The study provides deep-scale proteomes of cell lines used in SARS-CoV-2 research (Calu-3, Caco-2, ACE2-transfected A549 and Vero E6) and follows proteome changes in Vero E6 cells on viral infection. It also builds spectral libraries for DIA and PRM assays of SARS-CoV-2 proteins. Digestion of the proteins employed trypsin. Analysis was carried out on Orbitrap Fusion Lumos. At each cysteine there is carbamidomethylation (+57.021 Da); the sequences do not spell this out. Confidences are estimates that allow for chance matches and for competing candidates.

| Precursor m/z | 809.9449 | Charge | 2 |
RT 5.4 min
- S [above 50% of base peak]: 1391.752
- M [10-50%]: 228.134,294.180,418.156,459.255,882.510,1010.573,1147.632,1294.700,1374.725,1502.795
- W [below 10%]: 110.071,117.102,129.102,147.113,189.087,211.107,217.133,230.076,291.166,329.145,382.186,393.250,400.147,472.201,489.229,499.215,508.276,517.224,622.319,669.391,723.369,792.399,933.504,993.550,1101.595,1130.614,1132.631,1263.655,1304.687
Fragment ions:
110.071,imm(H)
129.102,y1-H2O
147.113,y1
211.107,b2-NH3
228.134,b2
291.166,y3
382.186,int PFH
459.255,y5
669.391,y7
723.369,int PFHQGR
882.510,y9
993.550,y10-NH3
1010.573,y10
1130.614,y11-NH3
1147.632,y11
1294.700,y12
1374.725,y13-NH3
1391.752,y13
1502.795,y14-NH3
Suggested sequence: VQPFHQGRPLPASGK (near certain)
Mods: none; Chemical formula: C73H115N23O19; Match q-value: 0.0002; Neutral mass: 1617.875 Da; Residues the ladder does not order: V1-Q2, G7-R8, P9-L10, P11-A12, S13-G14